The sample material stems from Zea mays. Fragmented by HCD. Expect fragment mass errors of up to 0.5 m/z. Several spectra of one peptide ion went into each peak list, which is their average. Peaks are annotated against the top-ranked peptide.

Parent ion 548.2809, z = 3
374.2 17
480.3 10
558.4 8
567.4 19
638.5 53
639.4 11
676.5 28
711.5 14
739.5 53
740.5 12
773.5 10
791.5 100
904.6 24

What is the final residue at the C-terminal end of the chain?
K, that is, lysine.

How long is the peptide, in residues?
It has 15 residues.

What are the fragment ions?
- y6, 676.5
- y7 +D, 791.5
- y8 +I, 904.6
- b4, 480.3
- b5 +S, 567.4
- b6 +A, 638.5
- b7 +T, 739.5
- a7, 711.5
- y14 2+ or y7-H2O, 773.5
- b6 13C, 639.4
- b7 13C, 740.5

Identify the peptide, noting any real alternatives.
PRPESATIDEELASK [99%]

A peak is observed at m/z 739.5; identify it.
The signal at m/z 739.5 is annotated b7: the first 7 residues (PRPESAT), charge 1+.

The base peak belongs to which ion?
The m/z 791.5 peak is y7, meaning the last 7 residues (DEELASK), charge 1+.

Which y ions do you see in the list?
y6, y7 and y8.

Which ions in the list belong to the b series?
b4, b5, b6 and b7.